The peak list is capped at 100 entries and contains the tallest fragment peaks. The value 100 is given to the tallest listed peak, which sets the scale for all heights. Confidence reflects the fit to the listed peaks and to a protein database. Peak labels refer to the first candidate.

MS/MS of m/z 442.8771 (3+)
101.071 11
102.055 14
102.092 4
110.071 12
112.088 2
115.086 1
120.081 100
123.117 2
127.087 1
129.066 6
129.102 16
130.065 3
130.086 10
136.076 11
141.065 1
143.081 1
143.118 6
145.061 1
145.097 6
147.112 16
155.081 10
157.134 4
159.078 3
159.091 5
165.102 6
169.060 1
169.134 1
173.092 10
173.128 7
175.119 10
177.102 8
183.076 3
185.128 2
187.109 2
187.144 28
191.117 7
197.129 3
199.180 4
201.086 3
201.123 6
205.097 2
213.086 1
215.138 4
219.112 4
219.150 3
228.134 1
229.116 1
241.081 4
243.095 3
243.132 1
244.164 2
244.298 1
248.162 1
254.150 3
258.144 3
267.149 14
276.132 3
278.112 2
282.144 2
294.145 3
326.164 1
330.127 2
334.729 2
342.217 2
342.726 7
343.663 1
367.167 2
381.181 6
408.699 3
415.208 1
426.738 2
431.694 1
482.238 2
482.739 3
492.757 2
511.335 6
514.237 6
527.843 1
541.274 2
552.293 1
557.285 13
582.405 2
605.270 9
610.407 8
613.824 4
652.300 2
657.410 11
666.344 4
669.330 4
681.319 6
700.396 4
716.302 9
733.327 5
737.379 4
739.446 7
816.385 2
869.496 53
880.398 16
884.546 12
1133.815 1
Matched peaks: 147.112: y1 +K; 294.145: y2 +M(+15.99); 381.181: y3 +S; 605.270: y5 +SH; 733.327: y6 +Q; 367.167: y6++; 880.398: y7 +F; 514.237: y8++ +F; 201.086: b2 +EA; 129.102: y1-H2O; 130.086: y1-NH3; 541.274: y5-CH4SO; 669.330: y6-CH4SO; 716.302: y6-NH3; 431.694: y7-H2O++; 482.238: y8-CH4SO++; 183.076: b2-H2O; 282.144: b3-H2O; 102.055: a1; 173.092: a2; 101.071: Q immonium; 110.071: H immonium; 120.081: F immonium
Sequence: EAVFFQSHSM(+15.99)K [99%]
Elemental formula: C59H87N15O18S
Bond coverage: 8 of 10
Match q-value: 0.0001
Organism: Danio rerio
Precursor neutral mass: 1325.609 Da

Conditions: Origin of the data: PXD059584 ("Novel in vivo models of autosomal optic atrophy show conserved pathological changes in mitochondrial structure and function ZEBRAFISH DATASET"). organism=Danio rerio. Experimental condition: material: larval heads. Enzymatic digestion was performed using trypsin. Instrument for these spectra: Q Exactive. The peak lists were processed by MaxQuant, which moves fragments of known charge to their 1+ m/z.